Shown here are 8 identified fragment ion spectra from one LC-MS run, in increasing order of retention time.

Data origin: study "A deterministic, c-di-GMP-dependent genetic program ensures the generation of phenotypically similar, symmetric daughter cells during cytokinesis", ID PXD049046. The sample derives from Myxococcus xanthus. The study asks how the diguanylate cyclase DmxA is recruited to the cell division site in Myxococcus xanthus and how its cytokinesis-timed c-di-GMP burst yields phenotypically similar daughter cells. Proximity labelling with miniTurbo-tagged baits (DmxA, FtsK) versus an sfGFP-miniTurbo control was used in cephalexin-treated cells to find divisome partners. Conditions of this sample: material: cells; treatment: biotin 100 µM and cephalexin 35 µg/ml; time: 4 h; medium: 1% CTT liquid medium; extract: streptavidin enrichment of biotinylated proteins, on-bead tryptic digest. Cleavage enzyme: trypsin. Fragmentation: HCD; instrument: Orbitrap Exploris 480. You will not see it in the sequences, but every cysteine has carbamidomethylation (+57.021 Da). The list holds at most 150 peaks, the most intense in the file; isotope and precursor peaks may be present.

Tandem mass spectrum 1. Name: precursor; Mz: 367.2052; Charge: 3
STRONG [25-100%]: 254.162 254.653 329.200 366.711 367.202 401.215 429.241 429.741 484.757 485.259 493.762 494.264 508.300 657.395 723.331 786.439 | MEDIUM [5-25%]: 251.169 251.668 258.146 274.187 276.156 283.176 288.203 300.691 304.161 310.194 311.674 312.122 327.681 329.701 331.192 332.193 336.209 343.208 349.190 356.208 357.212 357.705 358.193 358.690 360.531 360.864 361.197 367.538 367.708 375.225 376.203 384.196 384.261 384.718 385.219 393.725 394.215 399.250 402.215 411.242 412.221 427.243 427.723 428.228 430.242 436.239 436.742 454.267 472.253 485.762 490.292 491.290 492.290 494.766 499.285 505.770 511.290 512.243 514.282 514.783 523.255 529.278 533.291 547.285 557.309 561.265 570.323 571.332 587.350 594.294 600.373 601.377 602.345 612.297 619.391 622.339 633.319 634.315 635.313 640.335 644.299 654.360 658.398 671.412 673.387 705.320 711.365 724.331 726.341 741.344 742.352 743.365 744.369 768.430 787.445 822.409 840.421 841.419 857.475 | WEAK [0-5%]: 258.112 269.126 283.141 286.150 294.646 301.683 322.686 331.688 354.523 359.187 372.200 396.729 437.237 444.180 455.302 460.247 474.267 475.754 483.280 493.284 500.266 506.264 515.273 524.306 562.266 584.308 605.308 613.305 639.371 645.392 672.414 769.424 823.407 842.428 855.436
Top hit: IEAEGPKEVK (99%)
Molecular formula: C48H82N12O17 | Backbone bonds with an ion: 7 of 9 | Protein match: DNA-directed RNA polymerase subunit alpha (rpoA, Q1D748) | Position in protein: 109-118 | Organism: Myxococcus xanthus
Fragment annotation: {"283.176": "int(GPK)", "300.691": "y5++", "329.200": "y6++", "329.701": "y6++ 13C", "357.212": "y3-H2O", "375.225": "y3", "384.718": "y7-H2O++", "385.219": "y7-H2O++ 13C", "393.725": "y7++", "412.221": "int(EGPK)", "427.723": "b8++", "428.228": "b8++ 13C", "429.241": "y8++", "429.741": "y8++ 13C", "430.242": "y8++ 13C2", "454.267": "int(PKEV)", "484.757": "y9-H2O++", "485.259": "y9-H2O++ 13C", "485.762": "y9-H2O++ 13C2", "493.762": "y9++", "494.264": "y9++ 13C", "494.766": "y9++ 13C2", "600.373": "y5", "601.377": "y5 13C", "657.395": "y6", "658.398": "y6 13C", "768.430": "y7-H2O", "786.439": "y7", "787.445": "y7 13C", "857.475": "y8"}

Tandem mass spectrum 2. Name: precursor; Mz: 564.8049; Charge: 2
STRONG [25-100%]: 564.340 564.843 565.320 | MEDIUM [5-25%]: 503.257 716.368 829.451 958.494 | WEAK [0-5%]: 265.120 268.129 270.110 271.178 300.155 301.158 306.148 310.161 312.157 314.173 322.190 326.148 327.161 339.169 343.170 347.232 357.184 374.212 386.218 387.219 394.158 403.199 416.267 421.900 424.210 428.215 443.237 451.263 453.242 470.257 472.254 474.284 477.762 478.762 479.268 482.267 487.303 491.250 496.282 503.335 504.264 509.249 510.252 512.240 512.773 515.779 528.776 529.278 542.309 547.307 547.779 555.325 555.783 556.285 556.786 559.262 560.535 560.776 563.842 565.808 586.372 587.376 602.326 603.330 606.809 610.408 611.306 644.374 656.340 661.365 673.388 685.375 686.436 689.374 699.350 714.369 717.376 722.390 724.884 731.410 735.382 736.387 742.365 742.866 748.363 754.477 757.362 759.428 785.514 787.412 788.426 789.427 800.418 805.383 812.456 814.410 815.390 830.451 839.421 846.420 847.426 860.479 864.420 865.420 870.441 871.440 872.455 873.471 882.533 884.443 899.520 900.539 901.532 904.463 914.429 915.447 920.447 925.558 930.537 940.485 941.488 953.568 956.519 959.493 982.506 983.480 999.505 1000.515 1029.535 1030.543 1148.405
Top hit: VAELNVEQAR (99%)
Molecular formula: C47H81N15O17 | Backbone bonds with an ion: 7 of 9
Fragment annotation: {"300.155": "b3", "301.158": "b3 13C", "314.173": "int(AEL)", "357.184": "y3-NH3", "374.212": "y3", "428.215": "int(AELN)", "503.257": "y4", "504.264": "y4 13C", "556.285": "parent-NH3++", "556.786": "parent-NH3++ 13C", "602.326": "y5", "603.330": "y5 13C", "716.368": "y6", "717.376": "y6 13C", "829.451": "y7", "830.451": "y7 13C", "940.485": "y8-H2O", "941.488": "y8-H2O 13C", "958.494": "y8", "959.493": "y8 13C", "1029.535": "y9", "1030.543": "y9 13C"}

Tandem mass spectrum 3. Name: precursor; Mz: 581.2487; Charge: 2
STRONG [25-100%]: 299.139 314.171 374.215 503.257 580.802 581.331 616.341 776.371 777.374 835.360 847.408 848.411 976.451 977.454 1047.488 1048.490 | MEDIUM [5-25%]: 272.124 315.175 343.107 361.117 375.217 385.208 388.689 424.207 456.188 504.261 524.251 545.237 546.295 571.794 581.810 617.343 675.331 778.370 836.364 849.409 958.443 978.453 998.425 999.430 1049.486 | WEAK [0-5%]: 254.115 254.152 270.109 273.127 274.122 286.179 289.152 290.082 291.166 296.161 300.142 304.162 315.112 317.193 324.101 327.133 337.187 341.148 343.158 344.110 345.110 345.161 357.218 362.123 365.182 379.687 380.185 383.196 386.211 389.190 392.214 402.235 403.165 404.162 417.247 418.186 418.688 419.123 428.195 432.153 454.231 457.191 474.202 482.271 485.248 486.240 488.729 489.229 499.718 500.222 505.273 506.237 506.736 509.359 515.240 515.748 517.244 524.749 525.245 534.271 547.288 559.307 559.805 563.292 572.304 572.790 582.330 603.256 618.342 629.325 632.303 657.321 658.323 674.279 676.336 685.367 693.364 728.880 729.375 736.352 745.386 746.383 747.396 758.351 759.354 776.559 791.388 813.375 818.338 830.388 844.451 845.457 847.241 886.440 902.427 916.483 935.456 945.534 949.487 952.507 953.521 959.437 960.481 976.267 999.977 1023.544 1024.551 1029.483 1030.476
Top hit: YYCEELER (90%)
Molecular formula: C50H72N12O18S | Backbone bonds with an ion: 6 of 7
Fragment annotation: {"299.139": "a2", "300.142": "a2 13C", "304.162": "y2", "327.133": "b2", "417.247": "y3", "418.186": "y6++", "418.688": "y6++ 13C", "499.718": "y7++", "500.222": "y7++ 13C", "546.295": "y4", "657.321": "y5-H2O", "675.331": "y5", "676.336": "y5 13C", "818.338": "y6-NH3", "835.360": "y6", "836.364": "y6 13C", "998.425": "y7", "999.430": "y7 13C"}
Probable second peptide in the scan: IAEACLEGAAR (2+, m/z 580.79): b3 314.171, y3 317.193, y4 374.215, b4 385.208, y5 503.257, b5 545.237, y6 616.341, b6 658.323, y7 776.371, y8 847.408, y9 976.451, y10 1047.488

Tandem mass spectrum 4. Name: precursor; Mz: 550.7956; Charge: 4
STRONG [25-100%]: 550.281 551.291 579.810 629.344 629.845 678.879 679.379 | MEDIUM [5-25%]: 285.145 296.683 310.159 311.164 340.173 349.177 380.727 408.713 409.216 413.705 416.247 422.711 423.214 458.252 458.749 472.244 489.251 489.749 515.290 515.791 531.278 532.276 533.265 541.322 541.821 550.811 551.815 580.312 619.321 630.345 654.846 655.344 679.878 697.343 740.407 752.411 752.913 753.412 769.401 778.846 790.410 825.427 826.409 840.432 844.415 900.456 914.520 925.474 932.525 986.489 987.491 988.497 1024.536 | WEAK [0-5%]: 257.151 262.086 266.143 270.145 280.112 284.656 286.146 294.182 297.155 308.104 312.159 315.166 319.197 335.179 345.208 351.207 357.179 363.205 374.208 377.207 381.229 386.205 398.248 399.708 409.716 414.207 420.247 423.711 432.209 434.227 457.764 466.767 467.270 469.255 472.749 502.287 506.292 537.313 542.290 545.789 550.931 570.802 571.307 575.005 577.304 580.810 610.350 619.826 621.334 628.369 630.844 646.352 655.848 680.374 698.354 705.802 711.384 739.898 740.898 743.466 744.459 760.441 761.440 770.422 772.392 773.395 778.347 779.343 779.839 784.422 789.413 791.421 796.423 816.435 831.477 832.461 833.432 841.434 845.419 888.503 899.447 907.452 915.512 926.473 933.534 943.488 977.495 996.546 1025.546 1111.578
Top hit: HKGITCFVVEGRPEGLSVSK (90%)
Molecular formula: C96H158N28O29S | Backbone bonds with an ion: 7 of 19
Fragment annotation: {"262.086": "int(TC)", "280.112": "int(CF-CO)", "308.104": "int(CF)", "315.166": "b8+++", "340.173": "b6-H2O++", "349.177": "b6++", "413.705": "b7-H2O++", "414.207": "b7-H2O++ 13C", "420.247": "y4", "422.711": "b7++", "423.214": "b7++ 13C", "423.711": "b7++ 13C2", "472.244": "b8++", "472.749": "b8++ 13C", "515.290": "y10++", "515.791": "y10++ 13C", "537.313": "b5", "570.802": "y11-H2O++", "571.307": "y11-H2O++ 13C", "579.810": "y11++", "580.312": "y11++ 13C", "580.810": "y11++ 13C2", "629.344": "y12++", "629.845": "y12++ 13C", "630.345": "y12++ 13C2", "630.844": "y12++ 13C3", "678.879": "y13++", "679.379": "y13++ 13C", "679.878": "y13++ 13C2", "680.374": "y13++ 13C3", "697.343": "b6", "752.411": "y14++", "752.913": "y14++ 13C", "753.412": "y14++ 13C2", "826.409": "b7-H2O", "844.415": "b7", "845.419": "b7 13C", "925.474": "b8-H2O", "926.473": "b8-H2O 13C", "943.488": "b8", "1024.536": "b9-H2O", "1025.546": "b9-H2O 13C"}

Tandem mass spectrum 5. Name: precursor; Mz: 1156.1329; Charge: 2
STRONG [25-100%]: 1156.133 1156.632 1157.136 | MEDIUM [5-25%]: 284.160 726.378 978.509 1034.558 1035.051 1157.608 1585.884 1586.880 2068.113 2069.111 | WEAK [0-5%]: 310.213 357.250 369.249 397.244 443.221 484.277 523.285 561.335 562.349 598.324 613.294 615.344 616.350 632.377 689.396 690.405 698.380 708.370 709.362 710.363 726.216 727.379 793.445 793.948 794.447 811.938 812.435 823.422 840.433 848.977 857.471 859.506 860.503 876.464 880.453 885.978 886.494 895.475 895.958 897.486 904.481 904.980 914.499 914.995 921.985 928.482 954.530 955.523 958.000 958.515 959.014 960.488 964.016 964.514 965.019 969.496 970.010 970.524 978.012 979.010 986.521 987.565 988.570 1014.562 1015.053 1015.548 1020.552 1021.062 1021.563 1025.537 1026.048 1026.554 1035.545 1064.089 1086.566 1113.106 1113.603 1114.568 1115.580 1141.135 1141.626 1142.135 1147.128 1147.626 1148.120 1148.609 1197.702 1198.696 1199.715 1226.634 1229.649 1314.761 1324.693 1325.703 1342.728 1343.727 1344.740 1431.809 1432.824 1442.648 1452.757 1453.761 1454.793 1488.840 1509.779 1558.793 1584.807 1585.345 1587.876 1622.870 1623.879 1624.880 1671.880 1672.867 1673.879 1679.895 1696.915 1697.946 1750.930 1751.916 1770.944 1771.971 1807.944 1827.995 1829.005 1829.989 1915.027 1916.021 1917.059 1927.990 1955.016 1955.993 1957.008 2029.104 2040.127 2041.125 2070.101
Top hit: SPVISGGQPGPHPIQGIGAGFIPK (99%)
Molecular formula: C106H167N29O29 | Backbone bonds with an ion: 19 of 23 | Protein match: Cysteine synthase (BHS09_07775, A0AAE6FX75) | Position in protein: 205-228 | Organism: Myxococcus xanthus
Fragment annotation: {"284.160": "b3", "310.213": "int(PVI)", "357.250": "y3", "369.249": "a4", "397.244": "b4", "484.277": "b5", "523.285": "b6-H2O", "561.335": "y5", "598.324": "b7", "615.344": "y6-NH3", "616.350": "y6-NH3 13C", "632.377": "y6", "689.396": "y7", "690.405": "y7 13C", "698.380": "a8", "708.370": "b8-H2O", "709.362": "b8-NH3", "710.363": "b8-NH3 13C", "726.378": "b8", "727.379": "b8 13C", "793.445": "y16++", "793.948": "y16++ 13C", "794.447": "y16++ 13C2", "811.938": "b17++", "812.435": "b17++ 13C", "823.422": "b9", "840.433": "b18++", "848.977": "y17-NH3++", "857.471": "y17++", "859.506": "y9", "860.503": "y9 13C", "880.453": "b10", "885.978": "y18++", "895.475": "b20-H2O++", "895.958": "b20-NH3++", "904.481": "b20++", "904.980": "b20++ 13C", "914.499": "y19++", "914.995": "y19++ 13C", "958.000": "y20++", "960.488": "b11-NH3", "969.496": "b21-NH3++", "970.524": "y10-NH3", "978.012": "b21++", "978.509": "b21++ 13C", "979.010": "b21++ 13C2", "987.565": "y10", "988.570": "y10 13C", "1014.562": "y21++", "1025.537": "b22-H2O++", "1026.048": "b22-H2O++ 13C", "1026.554": "b22-H2O++ 13C2", "1034.558": "b22++", "1035.051": "b22++ 13C", "1035.545": "b22++ 13C2", "1064.089": "y22++", "1086.566": "a12", "1114.568": "b12", "1115.580": "b12 13C", "1147.128": "parent-H2O++", "1147.626": "parent-NH3++", "1148.120": "parent-NH3++ 13C", "1156.133": "parent++", "1156.632": "parent++ 13C", "1157.136": "parent++ 13C2", "1197.702": "y12", "1198.696": "y12 13C", "1324.693": "b14", "1325.703": "b14 13C", "1431.809": "y14", "1432.824": "y14 13C", "1452.757": "b15", "1453.761": "b15 13C", "1488.840": "y15", "1509.779": "b16", "1585.884": "y16", "1586.880": "y16 13C", "1587.876": "y16 13C2", "1622.870": "b17", "1623.879": "b17 13C", "1624.880": "b17 13C2", "1679.895": "b18", "1696.915": "y17-NH3", "1750.930": "b19", "1770.944": "y18", "1807.944": "b20", "1827.995": "y19", "1829.005": "y19 13C", "1915.027": "y20", "1916.021": "y20 13C", "1955.016": "b21", "2068.113": "b22", "2069.111": "b22 13C", "2070.101": "b22 13C2"}

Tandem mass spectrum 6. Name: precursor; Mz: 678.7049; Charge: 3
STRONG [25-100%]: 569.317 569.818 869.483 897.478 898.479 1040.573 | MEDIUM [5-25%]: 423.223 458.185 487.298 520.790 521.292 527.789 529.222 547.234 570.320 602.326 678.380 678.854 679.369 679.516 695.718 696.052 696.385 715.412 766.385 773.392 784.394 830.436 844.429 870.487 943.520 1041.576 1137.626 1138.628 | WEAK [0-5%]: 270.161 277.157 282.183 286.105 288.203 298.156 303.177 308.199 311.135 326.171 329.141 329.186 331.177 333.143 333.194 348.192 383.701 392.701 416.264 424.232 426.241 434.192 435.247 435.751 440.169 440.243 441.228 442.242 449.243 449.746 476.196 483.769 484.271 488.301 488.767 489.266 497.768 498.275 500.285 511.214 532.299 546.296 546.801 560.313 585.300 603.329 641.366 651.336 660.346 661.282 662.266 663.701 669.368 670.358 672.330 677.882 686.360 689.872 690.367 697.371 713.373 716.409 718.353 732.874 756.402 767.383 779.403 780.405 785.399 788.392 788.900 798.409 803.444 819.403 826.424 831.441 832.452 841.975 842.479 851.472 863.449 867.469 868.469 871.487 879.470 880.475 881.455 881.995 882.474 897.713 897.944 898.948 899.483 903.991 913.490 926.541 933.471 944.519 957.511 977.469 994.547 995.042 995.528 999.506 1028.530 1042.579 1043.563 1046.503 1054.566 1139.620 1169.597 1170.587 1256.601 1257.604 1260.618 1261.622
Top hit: VEGRPSASLPPLDLDALQR (99%)
Molecular formula: C88H148N26O29 | Backbone bonds with an ion: 12 of 18 | Protein match: Pyruvate carboxylase (HNV28_32445, A0A7Y4IQN8) | Position in protein: 963-981 | Organism: Myxococcus xanthus
Fragment annotation: {"303.177": "y2", "308.199": "int(LPP)", "326.171": "int(PLD)", "392.701": "b8++", "416.264": "y3", "423.223": "int(PPLD)", "424.232": "b4-H2O", "440.243": "b9-H2O++", "442.242": "b4", "449.243": "b9++", "449.746": "b9++ 13C", "487.298": "y4", "488.301": "y4 13C", "488.767": "b10-H2O++", "489.266": "b10-H2O++ 13C", "497.768": "b10++", "498.275": "b10++ 13C", "520.790": "y9++", "521.292": "y9++ 13C", "546.296": "b11++", "546.801": "b11++ 13C", "560.313": "y10-H2O++", "569.317": "y10++", "569.818": "y10++ 13C", "570.320": "y10++ 13C2", "585.300": "y5-NH3", "602.326": "y5", "603.329": "y5 13C", "651.336": "int(PPLDLD)", "660.346": "b13++", "669.368": "y12++", "715.412": "y6", "756.402": "a8", "766.385": "b8-H2O", "767.383": "b8-H2O 13C", "784.394": "b8", "785.399": "b8 13C", "830.436": "y7", "831.441": "y7 13C", "832.452": "y7 13C2", "869.483": "a9", "870.487": "a9 13C", "871.487": "a9 13C2", "879.470": "b9-H2O", "880.475": "b9-H2O 13C", "897.478": "b9", "898.479": "b9 13C", "899.483": "b9 13C2", "943.520": "y8", "944.519": "y8 13C", "1040.573": "y9", "1041.576": "y9 13C", "1042.579": "y9 13C2", "1137.626": "y10", "1138.628": "y10 13C"}

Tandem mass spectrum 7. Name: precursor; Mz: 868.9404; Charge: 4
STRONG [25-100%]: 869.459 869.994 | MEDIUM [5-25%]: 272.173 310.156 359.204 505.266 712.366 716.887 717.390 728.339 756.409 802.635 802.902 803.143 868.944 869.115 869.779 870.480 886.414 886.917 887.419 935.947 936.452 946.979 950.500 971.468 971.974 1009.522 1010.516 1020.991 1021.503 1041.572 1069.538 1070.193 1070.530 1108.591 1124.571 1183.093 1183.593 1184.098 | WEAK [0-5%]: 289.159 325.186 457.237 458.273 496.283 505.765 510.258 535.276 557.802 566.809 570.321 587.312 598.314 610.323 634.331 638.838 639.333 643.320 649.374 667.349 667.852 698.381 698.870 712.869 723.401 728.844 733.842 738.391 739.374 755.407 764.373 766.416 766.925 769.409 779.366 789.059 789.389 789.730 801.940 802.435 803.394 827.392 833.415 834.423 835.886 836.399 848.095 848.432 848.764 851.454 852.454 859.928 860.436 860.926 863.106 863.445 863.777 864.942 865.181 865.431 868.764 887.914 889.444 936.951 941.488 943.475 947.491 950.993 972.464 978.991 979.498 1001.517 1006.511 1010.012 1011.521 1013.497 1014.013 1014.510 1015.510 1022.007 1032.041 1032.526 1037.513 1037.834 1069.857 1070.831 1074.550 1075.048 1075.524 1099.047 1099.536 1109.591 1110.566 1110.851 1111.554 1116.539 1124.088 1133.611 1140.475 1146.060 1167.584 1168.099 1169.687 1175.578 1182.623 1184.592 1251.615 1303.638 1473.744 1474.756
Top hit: VPWQLTFHVPAGVVAVTNTPQESEEVRPDGGR (90%)
Molecular formula: C154H238N44O48 | Backbone bonds with an ion: 12 of 31
Fragment annotation: {"289.159": "y3", "325.186": "int(VPAG)", "505.266": "b8++", "505.765": "b8++ 13C", "638.838": "b11++", "667.349": "b12++", "667.852": "b12++ 13C", "716.887": "b13++", "717.390": "b13++ 13C", "728.339": "y13++", "728.844": "y13++ 13C", "738.391": "y7-H2O", "739.374": "y7-NH3", "756.409": "y7", "766.416": "b14++", "766.925": "b14++ 13C", "789.059": "y23+++", "789.389": "y23+++ 13C", "789.730": "y23+++ 13C2", "801.940": "b15++", "802.435": "b15++ 13C", "835.886": "y15++", "868.944": "parent++++", "886.414": "y16++", "886.917": "y16++ 13C", "887.419": "y16++ 13C2", "887.914": "y16++ 13C3", "935.947": "y17++", "936.452": "y17++ 13C", "936.951": "y17++ 13C2", "950.500": "b18-NH3++", "950.993": "b18-NH3++ 13C", "971.468": "y18++", "971.974": "y18++ 13C", "1009.522": "b8", "1010.516": "b8 13C", "1011.521": "b8 13C2", "1020.991": "y19++", "1099.047": "y21++", "1108.591": "b9", "1109.591": "b9 13C", "1183.093": "y23++", "1183.593": "y23++ 13C", "1184.098": "y23++ 13C2", "1184.592": "y23++ 13C3"}

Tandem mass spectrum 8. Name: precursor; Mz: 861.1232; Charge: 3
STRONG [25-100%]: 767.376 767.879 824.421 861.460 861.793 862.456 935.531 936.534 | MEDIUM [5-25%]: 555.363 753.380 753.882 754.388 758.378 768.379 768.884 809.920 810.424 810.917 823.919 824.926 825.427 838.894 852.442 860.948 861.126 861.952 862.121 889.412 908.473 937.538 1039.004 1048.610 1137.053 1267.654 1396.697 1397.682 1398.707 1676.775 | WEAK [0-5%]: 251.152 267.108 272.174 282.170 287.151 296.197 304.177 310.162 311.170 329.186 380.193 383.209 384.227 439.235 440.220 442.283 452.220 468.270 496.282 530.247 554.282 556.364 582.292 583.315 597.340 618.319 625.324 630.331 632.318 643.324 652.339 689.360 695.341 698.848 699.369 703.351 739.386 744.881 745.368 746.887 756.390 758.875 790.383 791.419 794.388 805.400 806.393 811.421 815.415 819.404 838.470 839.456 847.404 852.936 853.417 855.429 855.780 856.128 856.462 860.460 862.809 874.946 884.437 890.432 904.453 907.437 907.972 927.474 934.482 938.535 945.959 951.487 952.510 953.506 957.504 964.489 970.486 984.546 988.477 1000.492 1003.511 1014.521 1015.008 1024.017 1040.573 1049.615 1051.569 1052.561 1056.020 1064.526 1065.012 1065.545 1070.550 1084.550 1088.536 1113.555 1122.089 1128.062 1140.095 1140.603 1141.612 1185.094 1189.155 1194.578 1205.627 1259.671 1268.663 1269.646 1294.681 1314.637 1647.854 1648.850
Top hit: FRPYLGAFVSEEHLPAPDLPVAR (99%)
Molecular formula: C121H181N31O32 | Backbone bonds with an ion: 11 of 22 | Protein match: Beta-ketoacyl synthase N-terminal domain-containing protein (MXAN_2097, Q1DAJ8) | Position in protein: 44-66 | Organism: Myxococcus xanthus
Fragment annotation: {"251.152": "int(HL)", "267.108": "int(EH)", "287.151": "b2-NH3", "304.177": "b2", "380.193": "int(EHL)", "384.227": "y7++", "442.283": "y4", "468.270": "y9++", "555.363": "y5", "556.364": "y5 13C", "625.324": "b11-H2O++", "698.848": "b12++", "758.378": "b13-H2O++", "758.875": "b13-H2O++ 13C", "767.376": "b13++", "767.879": "b13++ 13C", "768.379": "b13++ 13C2", "768.884": "b13++ 13C3", "815.415": "b14-NH3++", "823.919": "b14++", "824.421": "b14++ 13C", "824.926": "b14++ 13C2", "825.427": "b14++ 13C3", "838.470": "y8", "861.126": "parent+++", "907.972": "b16++", "908.473": "b16++ 13C", "934.482": "b8-H2O", "935.531": "y9", "936.534": "y9 13C", "937.538": "y9 13C2", "938.535": "y9 13C3", "952.510": "b8", "953.506": "b8 13C", "1048.610": "y10", "1049.615": "y10 13C", "1051.569": "b9", "1070.550": "b19++", "1267.654": "b11", "1268.663": "b11 13C", "1396.697": "b12"}